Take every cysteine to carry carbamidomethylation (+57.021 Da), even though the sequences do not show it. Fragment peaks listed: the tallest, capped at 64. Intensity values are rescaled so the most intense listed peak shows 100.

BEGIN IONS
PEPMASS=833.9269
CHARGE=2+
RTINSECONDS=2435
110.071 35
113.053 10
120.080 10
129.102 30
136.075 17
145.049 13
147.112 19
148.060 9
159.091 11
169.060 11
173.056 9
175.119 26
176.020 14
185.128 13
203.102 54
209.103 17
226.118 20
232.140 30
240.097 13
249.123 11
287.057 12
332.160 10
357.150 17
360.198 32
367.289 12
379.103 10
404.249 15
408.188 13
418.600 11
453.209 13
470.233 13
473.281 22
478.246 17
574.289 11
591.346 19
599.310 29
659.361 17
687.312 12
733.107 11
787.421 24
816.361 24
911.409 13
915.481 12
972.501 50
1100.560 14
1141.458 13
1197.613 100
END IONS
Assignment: LAGNNPQGQQWLQGR
Assignment confidence: 50%
Lower-ranked matches: IAGNNPQGQQWLQGR 50%
Mass alone cannot separate the I and L versions.
Precursor neutral mass: 1665.839 Da
Fragment assignments, assuming the first: 159.091 imm. W, 175.119 y1, 185.128 b2, 226.118 internal PQ, 232.140 y2, 357.150 internal AGNN, 360.198 y3, 453.209 b5-NH3, 470.233 b5, 473.281 y4, 478.246 y8-NH3++, 599.310 y10++, 659.361 y5, 787.421 y6, 915.481 y7, 972.501 y8, 1100.560 y9, 1197.613 y10

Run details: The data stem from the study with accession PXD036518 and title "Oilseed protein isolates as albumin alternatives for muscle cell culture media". Conditions of this sample: organism: Brassica napus; material: rapeseed protein isolate; extract: alkaline extraction, acid precipitation, soluble at pH 7.2, ultrafiltration 3 kDa. The digesting enzyme was trypsin. Fragmentation by HCD; spectra measured on Orbitrap Exploris 480.